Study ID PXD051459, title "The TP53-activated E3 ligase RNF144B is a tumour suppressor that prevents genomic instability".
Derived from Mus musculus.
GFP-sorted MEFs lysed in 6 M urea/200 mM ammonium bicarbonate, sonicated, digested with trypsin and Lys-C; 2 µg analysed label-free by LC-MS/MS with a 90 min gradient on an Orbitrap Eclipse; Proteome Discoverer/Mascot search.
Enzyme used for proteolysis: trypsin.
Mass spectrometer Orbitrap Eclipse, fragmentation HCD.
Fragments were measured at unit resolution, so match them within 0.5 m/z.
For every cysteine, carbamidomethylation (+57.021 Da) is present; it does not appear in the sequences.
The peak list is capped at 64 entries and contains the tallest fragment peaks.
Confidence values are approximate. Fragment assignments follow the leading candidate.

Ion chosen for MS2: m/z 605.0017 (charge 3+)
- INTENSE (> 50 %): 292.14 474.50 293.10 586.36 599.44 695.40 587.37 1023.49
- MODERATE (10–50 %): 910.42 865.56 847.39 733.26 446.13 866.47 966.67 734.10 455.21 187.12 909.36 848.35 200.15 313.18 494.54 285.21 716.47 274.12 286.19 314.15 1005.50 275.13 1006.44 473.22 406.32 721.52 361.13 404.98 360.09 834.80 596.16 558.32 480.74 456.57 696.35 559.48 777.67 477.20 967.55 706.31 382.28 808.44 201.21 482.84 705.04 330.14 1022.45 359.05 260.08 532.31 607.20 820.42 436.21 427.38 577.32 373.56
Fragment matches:
187.12	y3(2+)
200.15	a2
260.08	y2
285.21	b3
404.98	y7(2+)
455.21	b5
474.50	b9(2+)
558.32	a6
586.36	b6
695.40	y6
696.35	y6 M+1
777.67	b15(2+)
808.44	y7
847.39	b8
865.56	y8
866.47	y8 M+1
966.67	y9
967.55	y9 M+1
1005.50	b10
Potential peptides:
1. RAGGLMFNTGIGQHILK - 99%
Chemical formula: C80H133N25O21S
Theoretical neutral mass: 1811.9829 Da
Mass error: +0.2 ppm
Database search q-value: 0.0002
Taxon: Mus musculus
Precursor neutral mass: 1811.983 Da
Residues whose order the peaks leave open: R1-G3, G4-L5, F7-N8, G12-H14, L16-K17